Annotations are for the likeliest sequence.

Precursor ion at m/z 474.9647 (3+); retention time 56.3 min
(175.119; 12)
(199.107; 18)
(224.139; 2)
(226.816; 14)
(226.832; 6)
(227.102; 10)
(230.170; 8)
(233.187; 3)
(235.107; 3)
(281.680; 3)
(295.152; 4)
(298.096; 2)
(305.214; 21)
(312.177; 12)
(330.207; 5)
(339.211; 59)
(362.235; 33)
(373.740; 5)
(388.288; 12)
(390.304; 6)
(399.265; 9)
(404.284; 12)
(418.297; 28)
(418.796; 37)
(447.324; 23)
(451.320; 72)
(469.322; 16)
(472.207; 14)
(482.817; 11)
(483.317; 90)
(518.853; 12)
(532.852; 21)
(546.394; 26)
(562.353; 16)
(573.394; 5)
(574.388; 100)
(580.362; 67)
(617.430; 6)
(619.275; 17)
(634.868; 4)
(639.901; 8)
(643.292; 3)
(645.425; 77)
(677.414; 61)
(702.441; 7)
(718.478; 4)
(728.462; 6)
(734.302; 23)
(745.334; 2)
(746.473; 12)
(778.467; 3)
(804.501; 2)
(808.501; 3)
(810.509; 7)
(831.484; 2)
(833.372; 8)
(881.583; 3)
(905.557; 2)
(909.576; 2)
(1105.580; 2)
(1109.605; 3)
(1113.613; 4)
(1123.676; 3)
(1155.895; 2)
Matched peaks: [(451.32, "y1 +K[TMTpro]"), (580.36, "y2 +E"), (677.41, "y3 +P"), (339.21, "y3++"), (778.47, "y4 +T"), (418.30, "b1 +[TMTpro]-L"), (574.39, "b3 +GV"), (645.43, "b4 +A"), (746.47, "b5 +T"), (562.35, "y2-H2O"), (281.68, "y2-H2O++"), (330.21, "y3-H2O++"), (831.48, "y5-H2O"), (728.46, "b5-H2O"), (390.30, "a1"), (447.32, "a2"), (546.39, "a3"), (617.43, "a4"), (718.48, "a5"), (199.11, "internal-TP"), (227.10, "internal-PE"), (305.21, "cleaved tag")]
Ranking:
1. [TMTpro]-LGVATPEK[TMTpro] - secure
PTMs: a TMTpro tag on the N-terminus and a TMTpro tag on K8
Molecular formula: C52[13C]14H113N11[15N]4O18
Theoretical neutral mass: 1421.8739 Da
Mass error: -1.2 ppm
Explained intensity: 58%
Backbone bonds with an ion: 6 of 7
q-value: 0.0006
Order not shown by the fragments: G2-V3

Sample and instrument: The proteins underwent trypsin digestion. The instrument used was Orbitrap Fusion Lumos.